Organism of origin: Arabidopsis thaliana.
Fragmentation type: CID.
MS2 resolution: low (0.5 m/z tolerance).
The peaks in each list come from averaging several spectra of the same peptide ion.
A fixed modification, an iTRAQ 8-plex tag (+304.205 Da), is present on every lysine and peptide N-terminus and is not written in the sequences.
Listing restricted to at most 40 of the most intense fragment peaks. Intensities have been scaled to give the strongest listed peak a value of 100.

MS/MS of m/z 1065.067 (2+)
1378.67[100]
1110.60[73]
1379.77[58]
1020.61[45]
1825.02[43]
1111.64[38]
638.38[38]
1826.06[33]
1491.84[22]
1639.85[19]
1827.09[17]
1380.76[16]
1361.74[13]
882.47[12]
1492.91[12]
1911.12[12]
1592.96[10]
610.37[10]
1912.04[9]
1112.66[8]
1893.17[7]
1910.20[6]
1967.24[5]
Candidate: WFLPFDHSQESK - probable
Modified residues: only the fixed ones | Formula: C86[13C]14H145N23[15N]2O26 | Share of listed intensity explained: 62% | From protein: Myrosinase 1 (TGG1, P37702) | Position in protein: 279-290 | Taxon: Arabidopsis thaliana | Residues the ladder does not order: W1-F2, P4-D6, S8-K12
Peaks accounted for:
610.37,a2
638.38,b2
882.47,y5
1110.60,b6
1111.64,b6 isotope
1361.74,y9-NH3
1378.67,y9
1379.77,y9 isotope
1491.84,y10
1492.91,y10 isotope